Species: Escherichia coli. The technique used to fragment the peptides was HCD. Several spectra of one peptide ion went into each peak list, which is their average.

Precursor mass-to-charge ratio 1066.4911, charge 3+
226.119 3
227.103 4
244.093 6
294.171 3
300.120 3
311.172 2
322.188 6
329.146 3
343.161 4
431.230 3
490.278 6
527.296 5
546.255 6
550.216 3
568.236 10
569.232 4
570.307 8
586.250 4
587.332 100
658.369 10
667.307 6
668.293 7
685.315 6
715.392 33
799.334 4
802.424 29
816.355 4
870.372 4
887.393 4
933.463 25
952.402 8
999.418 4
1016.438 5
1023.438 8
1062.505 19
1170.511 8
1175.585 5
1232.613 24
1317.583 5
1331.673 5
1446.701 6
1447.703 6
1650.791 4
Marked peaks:
internal GAP 226.119
b2+ 244.093
y5++ 294.171
y2+ 322.188
internal NDV 329.146
internal LND 343.161
y4+ 490.278
b5-H2O+ 568.236
b5-H2O+ M+1 569.232
y5-NH3+ 570.307
b5+ 586.250
y5+ 587.332
y6+ 658.369
b6-H2O+ 667.307
b6-NH3+ 668.293
b6+ 685.315
y7+ 715.392
b7-NH3+ 799.334
y8+ 802.424
b7+ 816.355
b8-NH3+ 870.372
b8+ 887.393
y9+ 933.463
b9-NH3+ 999.418
b9+ 1016.438
y10+ 1062.505
y11+ 1175.585
y12+ 1232.613
b12+ 1317.583
y13+ 1331.673
y14+ 1446.701
y14+ M+1 1447.703
y16+ 1650.791
Likeliest peptide: ENLNDVMAELGMTEGFDVGLEMSGAPPAFR
Estimated probability: 99%
Formula: C137H213N35O47S3
Share of listed intensity explained: 88%
Cleavages seen: 20 of 29
Protein: L-threonine 3-dehydrogenase (tdh, P07913)
Taxon: Escherichia coli
Order taken from the database: E1-N2, L3-D5, L10-M12, T13-E14, G15-F16, P27-A28, F29-R30